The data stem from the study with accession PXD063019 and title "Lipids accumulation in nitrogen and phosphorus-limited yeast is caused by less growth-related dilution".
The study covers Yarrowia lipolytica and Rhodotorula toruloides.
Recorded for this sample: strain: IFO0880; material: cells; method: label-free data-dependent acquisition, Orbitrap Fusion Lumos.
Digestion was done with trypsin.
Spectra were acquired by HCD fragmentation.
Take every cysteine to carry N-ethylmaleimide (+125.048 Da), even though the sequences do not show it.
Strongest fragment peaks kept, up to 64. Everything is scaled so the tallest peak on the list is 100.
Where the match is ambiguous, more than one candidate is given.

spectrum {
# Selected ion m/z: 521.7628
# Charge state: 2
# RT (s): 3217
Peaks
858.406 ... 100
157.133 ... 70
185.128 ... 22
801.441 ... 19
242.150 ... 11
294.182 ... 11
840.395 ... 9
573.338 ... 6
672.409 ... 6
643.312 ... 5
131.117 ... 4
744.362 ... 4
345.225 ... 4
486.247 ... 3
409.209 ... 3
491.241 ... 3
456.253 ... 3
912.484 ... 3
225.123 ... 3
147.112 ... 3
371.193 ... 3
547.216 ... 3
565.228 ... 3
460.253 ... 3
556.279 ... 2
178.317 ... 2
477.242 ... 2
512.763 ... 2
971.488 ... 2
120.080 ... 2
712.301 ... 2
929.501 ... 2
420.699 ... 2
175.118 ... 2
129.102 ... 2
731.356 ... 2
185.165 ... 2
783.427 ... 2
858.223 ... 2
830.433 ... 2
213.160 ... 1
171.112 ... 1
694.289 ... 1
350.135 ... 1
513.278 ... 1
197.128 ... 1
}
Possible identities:
  ALGGTSFDFK - 0.99
Mods: none
Theoretical neutral mass: 1041.5131 Da
Precursor mass error: -2.0 ppm
Matched intensity: 76%
Bond coverage: 9 of 9
Cleavage: one end was not made by the enzyme
Order taken from the database: none
Fragment assignments: 120.080 imm F; 129.102 y1-H2O; 147.112 y1; 157.133 a2; 171.112 int. LG; 185.128 b2; 242.150 b3; 294.182 y2; 350.135 int. SFD; 409.209 y3; 420.699 y8-H2O^2; 477.242 y9-H2O^2; 486.247 y9^2; 512.763 precursor-H2O^2; 556.279 y4; 643.312 y5; 744.362 y6; 840.395 y8-H2O; 858.406 y8; 971.488 y9